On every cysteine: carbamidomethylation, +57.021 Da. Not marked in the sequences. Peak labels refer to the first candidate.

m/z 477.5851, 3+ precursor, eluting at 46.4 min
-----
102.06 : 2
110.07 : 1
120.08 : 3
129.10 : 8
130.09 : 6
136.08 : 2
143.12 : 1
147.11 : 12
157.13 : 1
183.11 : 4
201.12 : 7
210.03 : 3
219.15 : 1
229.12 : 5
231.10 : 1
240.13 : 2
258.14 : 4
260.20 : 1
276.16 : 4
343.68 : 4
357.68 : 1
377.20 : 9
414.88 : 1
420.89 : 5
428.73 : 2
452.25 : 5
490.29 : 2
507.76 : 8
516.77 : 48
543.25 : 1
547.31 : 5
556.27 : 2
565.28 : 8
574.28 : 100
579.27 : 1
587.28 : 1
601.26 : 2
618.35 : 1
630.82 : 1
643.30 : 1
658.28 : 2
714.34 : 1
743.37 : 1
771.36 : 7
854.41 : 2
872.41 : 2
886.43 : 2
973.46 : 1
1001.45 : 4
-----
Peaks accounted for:
147.11 y1
276.16 y2
377.20 y3
490.29 y4
547.31 y5
618.35 y6
452.25 y8^2
516.77 y9^2
574.28 y10^2
630.82 y11^2
420.89 y11^3
129.10 y1-H2O
130.09 y1-NH3
258.14 y2-H2O
507.76 y9-H2O^2
565.28 y10-H2O^2
143.12 a1
201.12 LD-CO internal
229.12 LD internal
231.10 TE internal
102.06 E immonium
Candidate peptides:
1. (+42.01)-KLDEREAGITEK 0.85
Molecular formula: C60H103N17O23
Precursor error: -5.4 ppm
Intensity explained: 81%
Cleavages seen: 10 of 11
Protein match: Triosephosphate isomerase (TPI1, P60174)
Precursor neutral mass: 1429.733 Da

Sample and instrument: Biological source: Homo sapiens. The sample: material: colorectal tissue, microdissected cells (FFPE); clinical group: adenoma. Which fragmentation method? HCD.